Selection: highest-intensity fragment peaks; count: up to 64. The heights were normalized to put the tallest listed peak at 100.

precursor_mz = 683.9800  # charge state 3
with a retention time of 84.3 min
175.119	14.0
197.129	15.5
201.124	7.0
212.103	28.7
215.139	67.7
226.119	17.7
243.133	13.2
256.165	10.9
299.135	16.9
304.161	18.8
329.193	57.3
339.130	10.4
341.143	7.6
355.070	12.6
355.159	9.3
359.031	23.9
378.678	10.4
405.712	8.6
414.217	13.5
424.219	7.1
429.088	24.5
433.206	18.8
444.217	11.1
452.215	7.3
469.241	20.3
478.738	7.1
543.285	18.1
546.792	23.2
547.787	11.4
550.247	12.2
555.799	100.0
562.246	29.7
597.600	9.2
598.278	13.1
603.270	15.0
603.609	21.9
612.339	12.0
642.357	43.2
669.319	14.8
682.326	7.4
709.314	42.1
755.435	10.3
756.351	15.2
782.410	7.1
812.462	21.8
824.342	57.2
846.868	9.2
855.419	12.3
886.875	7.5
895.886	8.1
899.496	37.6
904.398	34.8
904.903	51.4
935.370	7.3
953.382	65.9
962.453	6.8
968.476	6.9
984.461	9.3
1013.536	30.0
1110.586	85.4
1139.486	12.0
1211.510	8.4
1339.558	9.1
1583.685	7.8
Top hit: ELPQDKEASVEDFEEER
Chance of being right: 99%
PTMs: none; Chemical formula: C86H132N22O36; Monoisotopic mass: 2048.9175 Da; Precursor mass error: +0.3 ppm; Intensity explained: 41%; Cleavages seen: 10 of 16; Protein: Folate-binding protein YgfZ (aq_2004, O67807); Position in protein: 15-31; Species: Aquifex aeolicus; Order not fixed by the main ion series: E1-L2, P3-K6, E7-A8, S9-V10
Fragment annotation: y1 = 175.119 | a2 = 215.139 | b2 = 243.133 | y2 = 304.161 | int(PQD) = 341.143 | y5 2+ = 355.159 | y3 = 433.206 | int(PQDK) = 469.241 | y4 = 562.246 | int(PQDKE) = 598.278 | y15 3+ = 603.270 | y15 3+ iso1 = 603.609 | int(PQDKEA) = 669.319 | y5 = 709.314 | y6 = 824.342 | y14-H2O 2+ = 846.868 | y15-NH3 2+ = 895.886 | y15 2+ = 904.398 | y15 2+ iso1 = 904.903 | y7-H2O = 935.370 | y7 = 953.382 | y9 = 1139.486 | y11 = 1339.558
Probable second peptide in the scan: AAIPNSGIVVDGPR/2 at m/z 683.38, with b3 = 256.165 | y3 = 329.193 | y4 = 444.217 | y5 = 543.285 | y6 = 642.357 | y7 = 755.435 | y8 = 812.462 | y9 = 899.496 | y10 = 1013.536 | y11 = 1110.586

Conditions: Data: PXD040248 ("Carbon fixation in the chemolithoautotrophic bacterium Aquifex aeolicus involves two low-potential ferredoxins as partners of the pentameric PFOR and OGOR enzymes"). Source species: Aquifex aeolicus. The sample: strain: VF5; material: cells; medium: SME mineral medium with H2/CO2 and thiosulfate; time: late exponential phase; extract: soluble fraction. Proteins were proteolysed with trypsin. Fragmentation by HCD; spectra measured on Q Exactive.